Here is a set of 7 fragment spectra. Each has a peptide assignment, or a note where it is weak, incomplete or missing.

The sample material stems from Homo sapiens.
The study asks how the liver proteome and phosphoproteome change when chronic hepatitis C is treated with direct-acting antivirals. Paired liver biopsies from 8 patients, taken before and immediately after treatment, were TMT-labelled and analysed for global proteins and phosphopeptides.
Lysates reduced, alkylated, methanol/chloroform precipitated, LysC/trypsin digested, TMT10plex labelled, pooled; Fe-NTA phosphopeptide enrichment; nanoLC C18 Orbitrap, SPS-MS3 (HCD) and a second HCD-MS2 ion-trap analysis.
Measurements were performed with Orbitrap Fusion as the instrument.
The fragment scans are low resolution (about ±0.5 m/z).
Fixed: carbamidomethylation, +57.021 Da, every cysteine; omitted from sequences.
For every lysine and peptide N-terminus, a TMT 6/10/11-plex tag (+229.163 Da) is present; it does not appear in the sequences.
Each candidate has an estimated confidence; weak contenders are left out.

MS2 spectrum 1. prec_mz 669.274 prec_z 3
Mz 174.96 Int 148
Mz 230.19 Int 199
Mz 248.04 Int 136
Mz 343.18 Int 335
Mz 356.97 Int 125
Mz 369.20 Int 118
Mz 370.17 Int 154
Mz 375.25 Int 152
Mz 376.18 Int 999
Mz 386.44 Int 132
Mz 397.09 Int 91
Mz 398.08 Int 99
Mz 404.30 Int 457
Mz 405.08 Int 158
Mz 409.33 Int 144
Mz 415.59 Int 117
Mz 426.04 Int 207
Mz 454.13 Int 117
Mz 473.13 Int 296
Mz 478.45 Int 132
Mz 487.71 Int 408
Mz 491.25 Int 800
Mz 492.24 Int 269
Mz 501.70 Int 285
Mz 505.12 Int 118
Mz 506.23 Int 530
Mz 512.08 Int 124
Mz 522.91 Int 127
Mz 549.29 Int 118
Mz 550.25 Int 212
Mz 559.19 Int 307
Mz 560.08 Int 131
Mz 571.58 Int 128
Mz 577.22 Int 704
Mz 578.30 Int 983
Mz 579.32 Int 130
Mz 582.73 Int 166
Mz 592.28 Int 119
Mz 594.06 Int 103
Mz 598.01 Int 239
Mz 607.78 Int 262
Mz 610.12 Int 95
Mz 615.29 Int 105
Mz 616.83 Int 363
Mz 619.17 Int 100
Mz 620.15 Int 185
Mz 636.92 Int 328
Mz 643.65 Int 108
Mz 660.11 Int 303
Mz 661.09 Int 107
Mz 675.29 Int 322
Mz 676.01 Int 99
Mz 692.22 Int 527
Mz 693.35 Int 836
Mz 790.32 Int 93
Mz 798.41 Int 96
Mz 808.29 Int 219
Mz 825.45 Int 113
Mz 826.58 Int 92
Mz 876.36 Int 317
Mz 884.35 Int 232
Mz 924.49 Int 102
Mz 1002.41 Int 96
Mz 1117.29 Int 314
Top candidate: LYADS(ph)DS(ph)GDDSDK (near certain)
PTMs: phosphorylation on S5 and phosphorylation on S7
Observed mass: 2004.800 Da
Ion assignments:
343.18 b1
376.18 y1
487.71 b6^2
491.25 y2
492.24 y2 M+1
506.23 b2
549.29 a3
571.58 b7^2
577.22 b3
578.30 y3
579.32 y3 M+1
636.92 precursor-H3PO4^3
692.22 b4
693.35 y4
790.32 y5-H2O
808.29 y5
876.36 b6-H3PO4

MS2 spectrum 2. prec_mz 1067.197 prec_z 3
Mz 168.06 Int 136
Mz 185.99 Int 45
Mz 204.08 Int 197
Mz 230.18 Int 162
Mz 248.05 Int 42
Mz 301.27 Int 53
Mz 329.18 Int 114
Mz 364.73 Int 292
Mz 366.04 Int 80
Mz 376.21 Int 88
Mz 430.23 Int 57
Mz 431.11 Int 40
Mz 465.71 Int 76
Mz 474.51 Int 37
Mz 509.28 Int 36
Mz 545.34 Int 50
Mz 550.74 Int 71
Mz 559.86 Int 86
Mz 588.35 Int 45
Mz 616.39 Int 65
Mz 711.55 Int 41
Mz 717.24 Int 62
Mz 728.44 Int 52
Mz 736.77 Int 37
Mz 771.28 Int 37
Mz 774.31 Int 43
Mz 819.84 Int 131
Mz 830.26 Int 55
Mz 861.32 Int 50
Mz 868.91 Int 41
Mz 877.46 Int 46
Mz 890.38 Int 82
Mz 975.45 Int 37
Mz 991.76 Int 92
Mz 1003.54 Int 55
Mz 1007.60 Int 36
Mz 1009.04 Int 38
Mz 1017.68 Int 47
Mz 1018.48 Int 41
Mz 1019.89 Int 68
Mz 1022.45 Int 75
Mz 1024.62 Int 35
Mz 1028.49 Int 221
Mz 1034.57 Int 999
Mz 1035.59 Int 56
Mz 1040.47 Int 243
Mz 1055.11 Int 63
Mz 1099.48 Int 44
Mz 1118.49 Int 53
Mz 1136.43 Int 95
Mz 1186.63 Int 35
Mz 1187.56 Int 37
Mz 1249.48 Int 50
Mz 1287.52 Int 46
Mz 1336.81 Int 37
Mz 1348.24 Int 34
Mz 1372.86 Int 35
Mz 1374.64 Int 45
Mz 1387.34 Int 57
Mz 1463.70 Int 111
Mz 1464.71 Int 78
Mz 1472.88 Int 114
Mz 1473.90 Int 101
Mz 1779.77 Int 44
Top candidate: VTGTEGSSSTLVDYTSTSSTGGS(ph)PVRK (likely); VTGTEGSSSTLVDYTSTSS(ph)TGGSPVRK (long shot); VTGTEGSSSTLVDYTSTSST(ph)GGSPVRK (long shot)
The fragments leave the site open.
Observed mass: 3198.569 Da
Ion assignments for the first candidate:
301.27 a1
329.18 b1
364.73 y4^2
376.21 y1
430.23 b2
588.35 b4
717.24 b5
728.44 y4
736.77 y12^2
774.31 b6
819.84 y14-H3PO4^2
861.32 b7
868.91 y14^2
1034.57 precursor-H3PO4^3
1099.48 y9-H3PO4
1118.49 b10-H2O
1136.43 b10
1186.63 y10-H3PO4
1187.56 b23-H3PO4^2
1249.48 b11
1336.81 y25-H3PO4^2
1348.24 y24-H2O^2
1374.64 y12-H3PO4
1387.34 y26-H3PO4^2
1463.70 b13
1464.71 b13 M+1
1472.88 y12
1473.90 y12 M+1

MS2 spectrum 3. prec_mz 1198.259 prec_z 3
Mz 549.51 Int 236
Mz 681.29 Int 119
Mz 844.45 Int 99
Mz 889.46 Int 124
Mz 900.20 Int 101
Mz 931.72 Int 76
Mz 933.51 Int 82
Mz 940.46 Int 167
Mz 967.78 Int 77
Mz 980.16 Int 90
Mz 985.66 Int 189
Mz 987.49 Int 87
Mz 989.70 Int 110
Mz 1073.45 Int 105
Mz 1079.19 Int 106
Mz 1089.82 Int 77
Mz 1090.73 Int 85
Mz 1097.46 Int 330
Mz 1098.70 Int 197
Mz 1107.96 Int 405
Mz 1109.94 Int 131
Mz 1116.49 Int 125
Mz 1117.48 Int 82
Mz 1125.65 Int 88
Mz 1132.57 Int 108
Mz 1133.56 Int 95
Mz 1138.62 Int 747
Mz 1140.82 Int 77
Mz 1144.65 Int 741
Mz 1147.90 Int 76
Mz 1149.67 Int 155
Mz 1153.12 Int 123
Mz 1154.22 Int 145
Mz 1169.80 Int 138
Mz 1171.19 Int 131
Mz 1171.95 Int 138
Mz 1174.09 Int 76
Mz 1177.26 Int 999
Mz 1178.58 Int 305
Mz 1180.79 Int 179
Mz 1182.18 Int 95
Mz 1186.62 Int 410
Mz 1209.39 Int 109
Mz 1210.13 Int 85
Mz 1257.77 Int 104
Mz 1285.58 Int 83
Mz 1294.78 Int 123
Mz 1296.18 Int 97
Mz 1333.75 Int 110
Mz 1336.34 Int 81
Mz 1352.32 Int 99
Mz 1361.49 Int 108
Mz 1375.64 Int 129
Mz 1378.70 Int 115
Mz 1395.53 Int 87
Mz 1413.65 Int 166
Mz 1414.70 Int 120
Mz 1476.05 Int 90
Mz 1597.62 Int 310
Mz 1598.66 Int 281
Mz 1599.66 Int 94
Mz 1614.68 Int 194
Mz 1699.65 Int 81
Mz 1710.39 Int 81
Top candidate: not identified
Observed mass: 3591.755 Da

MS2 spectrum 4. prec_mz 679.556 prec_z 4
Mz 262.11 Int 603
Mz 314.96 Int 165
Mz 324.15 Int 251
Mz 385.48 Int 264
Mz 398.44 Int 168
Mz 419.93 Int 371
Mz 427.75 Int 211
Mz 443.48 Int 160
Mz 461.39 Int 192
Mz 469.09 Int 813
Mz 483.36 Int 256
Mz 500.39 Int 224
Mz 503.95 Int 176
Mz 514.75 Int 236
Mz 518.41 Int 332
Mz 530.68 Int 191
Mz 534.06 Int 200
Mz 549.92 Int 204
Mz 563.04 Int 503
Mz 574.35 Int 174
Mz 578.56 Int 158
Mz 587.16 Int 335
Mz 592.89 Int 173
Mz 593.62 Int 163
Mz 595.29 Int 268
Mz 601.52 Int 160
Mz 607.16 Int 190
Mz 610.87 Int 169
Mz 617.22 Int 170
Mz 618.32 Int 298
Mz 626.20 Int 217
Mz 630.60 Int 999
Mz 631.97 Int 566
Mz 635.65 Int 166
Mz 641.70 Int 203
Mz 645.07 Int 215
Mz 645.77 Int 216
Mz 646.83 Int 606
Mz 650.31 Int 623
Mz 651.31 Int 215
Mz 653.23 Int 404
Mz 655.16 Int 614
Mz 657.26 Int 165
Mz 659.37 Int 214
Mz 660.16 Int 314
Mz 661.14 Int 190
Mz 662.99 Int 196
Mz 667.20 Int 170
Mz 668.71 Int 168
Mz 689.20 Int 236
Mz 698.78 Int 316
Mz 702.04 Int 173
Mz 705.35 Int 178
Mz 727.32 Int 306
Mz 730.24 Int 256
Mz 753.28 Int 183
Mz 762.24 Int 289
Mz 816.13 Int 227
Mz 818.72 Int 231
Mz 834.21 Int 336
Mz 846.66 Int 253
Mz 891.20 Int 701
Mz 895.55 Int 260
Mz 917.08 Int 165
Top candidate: GS(ph)IYHS(ph)VEGPLTGHGESIQDSR (very likely); GSIY(ph)HS(ph)VEGPLTGHGESIQDSR (long shot)
The fragments leave the site open.
PTMs: phosphorylation on S2 and phosphorylation on S6
Observed mass: 2714.195 Da
Ion assignments for the first candidate:
262.11 y2
469.09 b3-H3PO4 or b6-H3PO4^2
518.41 b7-H3PO4^2
593.62 y11^2
618.32 y5
631.97 b8^2
650.31 y12^2
655.16 precursor-H3PO4^4
660.16 b9^2 or b10-H3PO4^2
698.78 y13^2
705.35 y6
727.32 y14^2
730.24 b4
834.21 y7
891.20 y8

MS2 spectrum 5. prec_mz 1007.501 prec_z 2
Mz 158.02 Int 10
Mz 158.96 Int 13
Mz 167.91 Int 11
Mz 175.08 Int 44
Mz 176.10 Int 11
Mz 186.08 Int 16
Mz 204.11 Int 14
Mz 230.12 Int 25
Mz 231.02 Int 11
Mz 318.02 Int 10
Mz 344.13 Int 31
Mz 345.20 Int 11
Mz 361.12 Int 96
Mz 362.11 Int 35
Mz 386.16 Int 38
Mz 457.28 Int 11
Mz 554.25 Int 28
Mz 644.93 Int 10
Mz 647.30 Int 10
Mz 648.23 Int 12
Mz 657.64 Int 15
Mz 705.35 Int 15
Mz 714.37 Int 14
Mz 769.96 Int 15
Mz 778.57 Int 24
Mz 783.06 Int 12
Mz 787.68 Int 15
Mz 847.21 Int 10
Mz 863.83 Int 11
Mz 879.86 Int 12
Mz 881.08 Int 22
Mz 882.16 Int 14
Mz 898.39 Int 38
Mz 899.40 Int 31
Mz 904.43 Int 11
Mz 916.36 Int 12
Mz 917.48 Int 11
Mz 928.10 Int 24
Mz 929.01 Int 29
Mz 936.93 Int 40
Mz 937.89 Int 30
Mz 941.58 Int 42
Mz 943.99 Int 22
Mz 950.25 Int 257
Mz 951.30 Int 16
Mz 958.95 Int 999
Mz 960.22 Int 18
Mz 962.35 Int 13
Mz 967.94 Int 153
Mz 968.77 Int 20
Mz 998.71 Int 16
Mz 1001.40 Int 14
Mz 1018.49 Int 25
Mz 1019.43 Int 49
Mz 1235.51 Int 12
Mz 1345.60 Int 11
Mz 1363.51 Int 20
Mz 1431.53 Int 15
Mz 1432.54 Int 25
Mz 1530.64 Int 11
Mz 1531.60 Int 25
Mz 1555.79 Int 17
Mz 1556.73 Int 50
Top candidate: RVS(ph)QTDNSITLEWR (very likely); RVSQT(ph)DNSITLEWR (long shot)
The fragments leave the site open.
PTMs: phosphorylation on S3
Observed mass: 2012.987 Da
Ion assignments for the first candidate:
175.08 y1
344.13 y2-NH3
361.12 y2
386.16 b1
554.25 b3-H3PO4
778.57 b12-H3PO4^2
898.39 b6-H3PO4
958.95 precursor-H3PO4^2
1018.49 y8
1431.53 y12-H3PO4
1530.64 y13-H3PO4
1555.79 b12-H3PO4

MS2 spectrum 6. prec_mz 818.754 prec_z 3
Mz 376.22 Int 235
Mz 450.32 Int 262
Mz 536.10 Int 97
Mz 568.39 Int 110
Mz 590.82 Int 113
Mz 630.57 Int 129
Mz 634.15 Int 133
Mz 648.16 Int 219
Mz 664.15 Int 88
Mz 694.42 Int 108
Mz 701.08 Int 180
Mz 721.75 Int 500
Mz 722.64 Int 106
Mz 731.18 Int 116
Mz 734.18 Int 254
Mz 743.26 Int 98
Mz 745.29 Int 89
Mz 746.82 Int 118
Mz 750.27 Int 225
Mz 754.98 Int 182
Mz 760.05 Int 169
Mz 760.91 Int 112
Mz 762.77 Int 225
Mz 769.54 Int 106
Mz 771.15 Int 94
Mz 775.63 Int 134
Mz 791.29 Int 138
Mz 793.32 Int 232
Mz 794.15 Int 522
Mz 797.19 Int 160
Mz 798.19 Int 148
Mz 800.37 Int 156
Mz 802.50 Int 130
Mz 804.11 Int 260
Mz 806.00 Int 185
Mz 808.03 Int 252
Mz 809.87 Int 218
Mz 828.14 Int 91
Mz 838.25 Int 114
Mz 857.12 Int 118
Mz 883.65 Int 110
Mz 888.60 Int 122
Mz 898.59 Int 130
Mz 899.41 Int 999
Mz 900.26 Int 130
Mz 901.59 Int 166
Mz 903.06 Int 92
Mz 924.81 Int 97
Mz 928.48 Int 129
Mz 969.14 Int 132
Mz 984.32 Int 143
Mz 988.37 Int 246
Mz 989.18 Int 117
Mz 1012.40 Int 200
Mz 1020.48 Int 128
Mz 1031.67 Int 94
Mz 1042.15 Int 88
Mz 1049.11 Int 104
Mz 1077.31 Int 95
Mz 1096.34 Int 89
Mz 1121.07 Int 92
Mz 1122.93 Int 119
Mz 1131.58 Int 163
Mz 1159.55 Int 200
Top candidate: no peptide assigned
Observed mass: 2453.240 Da

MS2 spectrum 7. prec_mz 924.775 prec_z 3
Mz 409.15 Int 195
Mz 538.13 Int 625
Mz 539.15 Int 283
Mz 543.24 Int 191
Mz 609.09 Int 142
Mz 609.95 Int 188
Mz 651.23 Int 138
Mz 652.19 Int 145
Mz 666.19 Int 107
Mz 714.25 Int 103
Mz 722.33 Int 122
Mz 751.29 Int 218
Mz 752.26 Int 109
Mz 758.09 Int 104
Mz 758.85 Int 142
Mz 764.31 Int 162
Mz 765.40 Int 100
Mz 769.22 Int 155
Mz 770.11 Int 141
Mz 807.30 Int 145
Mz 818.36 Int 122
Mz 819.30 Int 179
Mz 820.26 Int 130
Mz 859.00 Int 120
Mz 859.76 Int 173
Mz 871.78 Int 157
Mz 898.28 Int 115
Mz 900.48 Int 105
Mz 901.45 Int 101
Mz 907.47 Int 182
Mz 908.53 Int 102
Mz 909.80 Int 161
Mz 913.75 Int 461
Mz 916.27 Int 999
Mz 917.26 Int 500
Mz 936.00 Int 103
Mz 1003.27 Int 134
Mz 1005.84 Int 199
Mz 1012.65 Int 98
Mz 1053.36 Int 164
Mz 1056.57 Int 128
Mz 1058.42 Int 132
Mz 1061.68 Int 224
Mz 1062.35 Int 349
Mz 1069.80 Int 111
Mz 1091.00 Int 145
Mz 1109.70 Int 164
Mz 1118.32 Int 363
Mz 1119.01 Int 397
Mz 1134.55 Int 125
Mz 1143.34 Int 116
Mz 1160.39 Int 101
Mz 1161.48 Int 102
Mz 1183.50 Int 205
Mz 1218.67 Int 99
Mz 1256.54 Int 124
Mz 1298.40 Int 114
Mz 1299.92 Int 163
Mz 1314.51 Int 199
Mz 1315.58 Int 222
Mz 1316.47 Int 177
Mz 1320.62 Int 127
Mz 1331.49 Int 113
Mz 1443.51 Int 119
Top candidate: S(ph)VDSAFPFGLQGNSEYLIEFSR (likely); SVDS(ph)AFPFGLQGNSEYLIEFSR (long shot)
The fragments leave the site open.
Observed mass: 2771.303 Da
Ion assignments for the first candidate:
409.15 y3
538.13 y4
539.15 y4 M+1
651.23 y5
764.31 y6
765.40 y6 M+1
769.22 b5
807.30 y14^2
818.36 b6-H3PO4
859.00 b14^2
898.28 b6-H2O
916.27 b6
917.26 b6 M+1
1012.65 b17-H3PO4^2
1056.57 y8
1061.68 b17^2
1062.35 b8-H3PO4
1118.32 b18^2
1143.34 y9 or b8-NH3
1160.39 b8
1314.51 y11